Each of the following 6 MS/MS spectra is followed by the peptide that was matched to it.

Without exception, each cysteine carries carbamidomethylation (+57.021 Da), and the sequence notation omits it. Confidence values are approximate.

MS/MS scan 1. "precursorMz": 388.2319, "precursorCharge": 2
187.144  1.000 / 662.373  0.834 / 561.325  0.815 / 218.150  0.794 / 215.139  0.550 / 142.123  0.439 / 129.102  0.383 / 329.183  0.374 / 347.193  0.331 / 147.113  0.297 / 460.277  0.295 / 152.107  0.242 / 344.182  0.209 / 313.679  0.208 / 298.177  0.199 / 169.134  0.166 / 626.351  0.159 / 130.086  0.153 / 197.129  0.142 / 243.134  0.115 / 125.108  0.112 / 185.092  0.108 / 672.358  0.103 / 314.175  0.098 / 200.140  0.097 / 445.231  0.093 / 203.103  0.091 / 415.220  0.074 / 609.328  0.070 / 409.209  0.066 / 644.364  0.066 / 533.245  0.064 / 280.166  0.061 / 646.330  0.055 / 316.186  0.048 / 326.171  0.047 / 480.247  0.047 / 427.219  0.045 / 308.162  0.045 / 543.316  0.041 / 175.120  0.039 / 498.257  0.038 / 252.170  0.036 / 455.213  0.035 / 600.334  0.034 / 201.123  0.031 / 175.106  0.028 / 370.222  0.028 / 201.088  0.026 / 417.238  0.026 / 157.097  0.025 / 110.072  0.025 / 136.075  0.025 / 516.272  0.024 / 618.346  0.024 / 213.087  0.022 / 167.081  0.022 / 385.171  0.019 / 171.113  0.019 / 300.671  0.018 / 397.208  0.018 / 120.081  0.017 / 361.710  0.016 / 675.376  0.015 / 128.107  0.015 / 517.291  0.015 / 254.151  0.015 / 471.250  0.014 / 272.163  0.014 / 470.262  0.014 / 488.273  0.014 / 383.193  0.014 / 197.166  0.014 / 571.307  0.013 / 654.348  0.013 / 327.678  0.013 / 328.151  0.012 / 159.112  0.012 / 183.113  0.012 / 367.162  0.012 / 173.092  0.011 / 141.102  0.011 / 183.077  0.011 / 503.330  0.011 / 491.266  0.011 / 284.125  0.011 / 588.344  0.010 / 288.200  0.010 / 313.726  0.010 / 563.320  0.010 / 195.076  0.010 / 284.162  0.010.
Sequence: LTTLEAK (prob. 99%)
Error: +0.7 ppm; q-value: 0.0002; Observed mass: 774.449 Da
Peak assignments:
129.10  y1-H2O
130.09  y1-NH3
147.11  y1
173.09  EA-CO internal
175.11  TT-CO internal
183.08  EA-H2O internal
185.09  TT-H2O internal
187.14  a2
197.13  b2-H2O
200.14  y2-H2O
201.09  EA internal
201.12  y2-NH3
203.10  TT internal
215.14  b2
218.15  y2
243.13  LE internal
272.16  y5-H2O++
298.18  b3-H2O
316.19  b3
326.17  TLE-H2O internal
329.18  y3-H2O
344.18  TLE internal
347.19  y3
415.22  TLEA internal
445.23  TTLE internal
460.28  y4
543.32  y5-H2O
561.33  y5
644.36  y6-H2O
662.37  y6

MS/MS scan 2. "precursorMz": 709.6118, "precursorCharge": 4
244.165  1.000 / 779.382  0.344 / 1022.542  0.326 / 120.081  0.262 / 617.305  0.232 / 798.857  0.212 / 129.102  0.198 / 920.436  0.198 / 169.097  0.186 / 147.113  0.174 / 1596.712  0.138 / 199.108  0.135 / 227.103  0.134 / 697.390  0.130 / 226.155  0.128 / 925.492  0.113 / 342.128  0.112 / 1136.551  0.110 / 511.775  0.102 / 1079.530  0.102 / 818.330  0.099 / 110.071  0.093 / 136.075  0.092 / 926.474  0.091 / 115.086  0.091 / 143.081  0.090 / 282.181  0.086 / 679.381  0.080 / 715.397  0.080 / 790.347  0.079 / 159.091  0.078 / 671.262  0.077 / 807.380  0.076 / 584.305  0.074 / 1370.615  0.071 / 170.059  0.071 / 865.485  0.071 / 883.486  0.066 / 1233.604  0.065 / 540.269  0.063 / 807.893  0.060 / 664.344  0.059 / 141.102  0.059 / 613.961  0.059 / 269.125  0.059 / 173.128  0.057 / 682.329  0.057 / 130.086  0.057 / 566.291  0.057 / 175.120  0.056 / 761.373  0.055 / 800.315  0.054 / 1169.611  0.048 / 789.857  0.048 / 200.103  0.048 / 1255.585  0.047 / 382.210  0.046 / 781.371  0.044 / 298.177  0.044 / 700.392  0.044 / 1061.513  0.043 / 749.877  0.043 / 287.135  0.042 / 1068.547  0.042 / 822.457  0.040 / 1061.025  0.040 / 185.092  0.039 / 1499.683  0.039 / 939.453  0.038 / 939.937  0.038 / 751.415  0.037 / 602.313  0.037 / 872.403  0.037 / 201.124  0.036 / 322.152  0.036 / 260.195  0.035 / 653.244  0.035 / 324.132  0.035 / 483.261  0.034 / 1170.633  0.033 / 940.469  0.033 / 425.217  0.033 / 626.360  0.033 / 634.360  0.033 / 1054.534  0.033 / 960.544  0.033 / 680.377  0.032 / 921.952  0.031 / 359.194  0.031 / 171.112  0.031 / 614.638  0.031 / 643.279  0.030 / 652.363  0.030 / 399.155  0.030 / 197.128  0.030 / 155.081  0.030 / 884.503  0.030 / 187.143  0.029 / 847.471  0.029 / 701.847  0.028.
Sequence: AAGSITTLPALPEDGGSGAFPPGHFKDPK (prob. 99%)
Error: -2.0 ppm; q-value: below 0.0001; Observed mass: 2834.418 Da
Peak assignments:
110.07  imm. H
115.09  a2
120.08  imm. F
129.10  y1-H2O
130.09  y1-NH3
141.10  PA-CO internal
143.08  b2
147.11  y1
155.08  PG internal
169.10  PA internal
173.13  SI-CO internal
199.11  PE-CO internal
200.10  b3
201.12  SI internal
226.16  y2-H2O
227.10  PE internal
244.17  y2
269.13  b4-H2O
282.18  LPA internal
287.14  b4
342.13  PED internal
359.19  y3
382.21  b5-H2O
483.26  b6-H2O
511.78  y9++
584.31  b7-H2O
602.31  b7
613.96  y18+++
634.36  y5
682.33  PGHFKD internal
697.39  b8-H2O
715.40  b8
749.88  y15++
807.38  y16++
865.49  b10-H2O
883.49  b10
920.44  y18++
925.49  y8
1022.54  y9
1061.03  y21++
1169.61  y10

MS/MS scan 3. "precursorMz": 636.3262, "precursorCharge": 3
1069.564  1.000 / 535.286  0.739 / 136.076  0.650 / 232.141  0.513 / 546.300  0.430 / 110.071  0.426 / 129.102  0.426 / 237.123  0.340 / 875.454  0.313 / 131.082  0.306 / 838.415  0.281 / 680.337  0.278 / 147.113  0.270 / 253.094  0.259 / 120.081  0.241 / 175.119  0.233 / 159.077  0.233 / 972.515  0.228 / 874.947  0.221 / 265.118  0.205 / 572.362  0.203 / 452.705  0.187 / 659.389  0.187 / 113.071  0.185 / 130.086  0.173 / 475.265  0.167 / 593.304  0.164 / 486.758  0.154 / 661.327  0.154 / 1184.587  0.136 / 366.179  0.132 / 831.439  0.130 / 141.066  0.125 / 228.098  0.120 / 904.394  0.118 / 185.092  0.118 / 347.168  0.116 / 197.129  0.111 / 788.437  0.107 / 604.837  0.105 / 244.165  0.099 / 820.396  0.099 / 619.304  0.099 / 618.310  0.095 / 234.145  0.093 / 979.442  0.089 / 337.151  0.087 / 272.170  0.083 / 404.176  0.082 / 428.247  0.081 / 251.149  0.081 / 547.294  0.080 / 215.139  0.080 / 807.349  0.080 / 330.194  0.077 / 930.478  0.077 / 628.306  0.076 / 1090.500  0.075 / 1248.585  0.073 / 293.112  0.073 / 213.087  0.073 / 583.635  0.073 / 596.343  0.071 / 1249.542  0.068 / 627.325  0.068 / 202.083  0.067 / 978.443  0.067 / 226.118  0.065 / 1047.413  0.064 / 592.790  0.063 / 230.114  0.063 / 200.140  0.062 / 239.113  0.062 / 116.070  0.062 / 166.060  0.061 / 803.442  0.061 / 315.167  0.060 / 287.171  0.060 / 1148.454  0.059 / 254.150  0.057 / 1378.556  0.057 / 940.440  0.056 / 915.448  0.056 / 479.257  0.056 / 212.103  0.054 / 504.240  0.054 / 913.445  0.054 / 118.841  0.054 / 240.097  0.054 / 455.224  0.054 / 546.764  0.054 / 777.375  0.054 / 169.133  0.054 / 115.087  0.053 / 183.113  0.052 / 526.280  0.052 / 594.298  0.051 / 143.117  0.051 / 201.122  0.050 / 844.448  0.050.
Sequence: GTSGGLLHDPPSEIAKDGR (prob. 99%)
Error: +1.2 ppm; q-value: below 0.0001; Observed mass: 1905.957 Da
Peak assignments:
110.07  imm. H
131.08  a2
141.07  b2-H2O
159.08  b2
175.12  y1
185.09  PS internal
200.14  AK internal
202.08  SGG internal
213.09  DP internal
228.10  b3-H2O
232.14  y2
251.15  LH internal
253.09  HD internal
315.17  AKD internal
330.19  y6++
347.17  y3
366.18  LHD internal
455.22  b6-H2O
475.27  y4
486.76  y9++
526.28  y10-H2O++
535.29  y10++
546.30  y5
583.64  y17+++
592.79  y11++
659.39  y6
661.33  y12++
788.44  y7
820.40  b9-H2O
831.44  y16++
838.42  b9
874.95  y17++
875.45  y8
972.52  y9
1069.56  y10
1184.59  y11
1248.59  b13

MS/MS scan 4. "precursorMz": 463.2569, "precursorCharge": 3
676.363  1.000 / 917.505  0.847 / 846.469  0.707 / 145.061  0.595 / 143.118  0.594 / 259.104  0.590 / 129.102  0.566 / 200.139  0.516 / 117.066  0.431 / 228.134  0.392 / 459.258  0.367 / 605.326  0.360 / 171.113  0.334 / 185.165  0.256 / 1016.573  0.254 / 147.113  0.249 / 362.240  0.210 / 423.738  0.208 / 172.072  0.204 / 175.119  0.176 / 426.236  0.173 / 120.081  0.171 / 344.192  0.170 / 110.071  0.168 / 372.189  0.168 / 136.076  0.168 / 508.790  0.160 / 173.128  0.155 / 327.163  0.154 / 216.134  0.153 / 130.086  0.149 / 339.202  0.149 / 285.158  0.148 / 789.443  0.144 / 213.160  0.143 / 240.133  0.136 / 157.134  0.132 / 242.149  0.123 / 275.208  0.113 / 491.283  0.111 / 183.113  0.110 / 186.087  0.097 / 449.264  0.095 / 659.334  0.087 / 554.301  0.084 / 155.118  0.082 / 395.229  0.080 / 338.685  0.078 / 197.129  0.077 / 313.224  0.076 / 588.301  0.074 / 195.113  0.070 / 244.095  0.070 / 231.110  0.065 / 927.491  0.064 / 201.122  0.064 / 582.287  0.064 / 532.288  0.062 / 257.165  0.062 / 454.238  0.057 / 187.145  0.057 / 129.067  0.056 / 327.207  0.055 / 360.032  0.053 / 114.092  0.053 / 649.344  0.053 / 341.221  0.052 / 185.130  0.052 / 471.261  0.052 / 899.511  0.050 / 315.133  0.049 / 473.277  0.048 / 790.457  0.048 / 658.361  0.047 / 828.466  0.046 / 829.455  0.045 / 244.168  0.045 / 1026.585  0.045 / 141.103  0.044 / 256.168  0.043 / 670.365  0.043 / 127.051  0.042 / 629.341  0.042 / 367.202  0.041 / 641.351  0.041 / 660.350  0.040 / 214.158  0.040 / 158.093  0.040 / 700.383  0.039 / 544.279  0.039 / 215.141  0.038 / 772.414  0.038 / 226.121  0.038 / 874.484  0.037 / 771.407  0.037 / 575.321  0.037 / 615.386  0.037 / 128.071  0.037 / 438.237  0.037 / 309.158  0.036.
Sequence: SGNIVAGIANESKK (prob. 99%)
Error: +1.6 ppm; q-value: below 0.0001; Observed mass: 1386.749 Da
Peak assignments:
117.07  a2
127.05  b2-H2O
129.07  AG internal
129.10  y1-H2O
130.09  y1-NH3
143.12  VA-CO internal
145.06  b2
147.11  y1
157.13  IA-CO internal
158.09  AN-CO internal
171.11  VA internal
172.07  GN internal
185.13  IA internal
185.17  IV-CO internal
186.09  AN internal
200.14  NI-CO internal
213.16  IV internal
216.13  SK internal
228.13  NI internal
231.11  a3
242.15  AGI internal
244.10  NE internal
259.10  b3
275.21  y2
285.16  GNI internal
315.13  ANE internal
338.69  y6++
341.22  IVAG internal
344.19  a4
362.24  y3
372.19  b4
395.23  y7++
423.74  y8++
459.26  y9++
471.26  b5
473.28  y4-H2O
491.28  y4
508.79  y10++
582.29  b7-NH3
588.30  y5-NH3
605.33  y5
659.33  y6-NH3
676.36  y6
772.41  y7-NH3
789.44  y7
846.47  y8
917.51  y9
1016.57  y10

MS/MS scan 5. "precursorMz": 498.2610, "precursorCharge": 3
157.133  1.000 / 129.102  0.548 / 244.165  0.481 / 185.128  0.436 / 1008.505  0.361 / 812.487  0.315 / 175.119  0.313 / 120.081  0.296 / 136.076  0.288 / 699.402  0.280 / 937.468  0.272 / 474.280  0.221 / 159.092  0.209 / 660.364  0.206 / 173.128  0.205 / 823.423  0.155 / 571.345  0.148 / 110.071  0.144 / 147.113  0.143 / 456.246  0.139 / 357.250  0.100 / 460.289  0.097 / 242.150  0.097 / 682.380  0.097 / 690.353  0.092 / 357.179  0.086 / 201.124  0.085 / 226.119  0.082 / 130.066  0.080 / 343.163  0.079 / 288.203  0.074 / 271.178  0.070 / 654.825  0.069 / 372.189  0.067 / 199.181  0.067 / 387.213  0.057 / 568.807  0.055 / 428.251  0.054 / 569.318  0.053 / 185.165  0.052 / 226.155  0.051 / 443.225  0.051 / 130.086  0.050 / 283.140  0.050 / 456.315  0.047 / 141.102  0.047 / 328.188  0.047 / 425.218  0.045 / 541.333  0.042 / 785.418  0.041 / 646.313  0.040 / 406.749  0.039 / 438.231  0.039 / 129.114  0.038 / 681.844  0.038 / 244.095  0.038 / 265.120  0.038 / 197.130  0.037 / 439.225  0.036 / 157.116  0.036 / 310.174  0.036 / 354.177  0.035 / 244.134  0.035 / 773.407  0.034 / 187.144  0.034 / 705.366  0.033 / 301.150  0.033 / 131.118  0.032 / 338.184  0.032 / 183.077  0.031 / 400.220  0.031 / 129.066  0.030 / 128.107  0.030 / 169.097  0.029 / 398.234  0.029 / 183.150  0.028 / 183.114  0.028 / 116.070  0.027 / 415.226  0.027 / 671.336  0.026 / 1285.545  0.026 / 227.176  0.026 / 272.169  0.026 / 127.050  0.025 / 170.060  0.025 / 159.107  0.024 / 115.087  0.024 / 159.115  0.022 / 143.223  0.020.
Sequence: LAGDKANYWWLR (prob. 99%)
Error: -0.7 ppm; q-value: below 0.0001; Observed mass: 1491.761 Da
Peak assignments:
129.07  AG internal
129.11  imm. R
136.08  imm. Y
157.13  a2
159.09  imm. W
175.12  y1
185.13  b2
242.15  b3
244.10  AGD internal
271.18  y2-NH3
288.20  y2
301.15  GDK internal
357.18  b4
372.19  AGDK internal
474.28  y3
568.81  y8++
646.31  y10-NH3++
654.83  y10++
660.36  y4
681.84  y11-NH3++
690.35  y11++
823.42  y5
937.47  y6
1008.51  y7

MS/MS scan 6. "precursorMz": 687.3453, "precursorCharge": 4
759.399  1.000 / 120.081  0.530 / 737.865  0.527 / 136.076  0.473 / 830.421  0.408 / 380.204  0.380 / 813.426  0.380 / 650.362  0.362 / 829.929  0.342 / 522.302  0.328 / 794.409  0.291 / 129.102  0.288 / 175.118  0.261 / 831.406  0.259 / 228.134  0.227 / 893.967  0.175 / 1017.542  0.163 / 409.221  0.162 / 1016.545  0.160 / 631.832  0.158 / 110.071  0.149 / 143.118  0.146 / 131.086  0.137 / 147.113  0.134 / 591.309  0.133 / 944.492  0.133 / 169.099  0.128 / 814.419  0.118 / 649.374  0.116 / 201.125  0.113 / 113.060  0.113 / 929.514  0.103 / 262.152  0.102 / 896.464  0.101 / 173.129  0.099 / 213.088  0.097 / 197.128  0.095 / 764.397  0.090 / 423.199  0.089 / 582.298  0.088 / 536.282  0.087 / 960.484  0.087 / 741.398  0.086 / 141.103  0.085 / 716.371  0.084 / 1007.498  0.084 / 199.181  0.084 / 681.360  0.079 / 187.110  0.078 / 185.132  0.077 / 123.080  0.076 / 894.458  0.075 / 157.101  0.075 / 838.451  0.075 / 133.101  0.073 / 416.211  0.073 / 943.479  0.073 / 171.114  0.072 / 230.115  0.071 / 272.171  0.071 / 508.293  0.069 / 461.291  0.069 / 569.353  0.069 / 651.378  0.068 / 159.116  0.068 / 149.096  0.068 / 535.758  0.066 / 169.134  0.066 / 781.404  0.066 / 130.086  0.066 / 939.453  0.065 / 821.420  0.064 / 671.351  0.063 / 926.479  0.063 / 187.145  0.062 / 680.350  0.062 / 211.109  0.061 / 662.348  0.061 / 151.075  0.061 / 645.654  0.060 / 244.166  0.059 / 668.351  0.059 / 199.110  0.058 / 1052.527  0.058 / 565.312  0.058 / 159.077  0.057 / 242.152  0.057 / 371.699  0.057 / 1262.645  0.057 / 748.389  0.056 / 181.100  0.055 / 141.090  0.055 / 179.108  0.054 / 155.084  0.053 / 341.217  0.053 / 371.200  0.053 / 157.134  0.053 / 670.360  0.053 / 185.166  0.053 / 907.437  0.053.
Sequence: GLDHLLDENRVPDLAQM(ox)YQLFSR (prob. 99%)
Error: -0.9 ppm; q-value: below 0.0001; Observed mass: 2745.352 Da
Peak assignments:
110.07  imm. H
120.08  imm. F
136.08  imm. Y
143.12  a2
169.13  VP-CO internal
171.11  b2
175.12  y1
197.13  VP internal
213.09  PD internal
242.15  QL internal
262.15  y2
409.22  y3
423.20  b4
522.30  y4
535.76  y8-H2O++
536.28  b5
582.30  b10++
631.83  b11++
649.37  b6
650.36  y5
671.35  b12-H2O++
680.35  b12++
737.87  b13++
764.40  b7
794.41  b14++
813.43  y6
821.42  b15-NH3++
829.93  b15++
893.97  b16++
896.46  y7-CH4SO
1007.50  b9
1262.65  b11

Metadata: Taxonomy: Homo sapiens. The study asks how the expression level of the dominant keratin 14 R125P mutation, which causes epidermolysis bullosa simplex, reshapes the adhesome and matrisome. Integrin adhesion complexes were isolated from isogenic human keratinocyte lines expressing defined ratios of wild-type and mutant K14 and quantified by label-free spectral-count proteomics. Sample details: material: integrin adhesion complexes from keratinocytes; time: 72 h culture; extract: DTBP-crosslinked integrin adhesion complex isolation, in-gel trypsin digestion. Digestion was done with trypsin. Mass spectrometer: Q Exactive HF.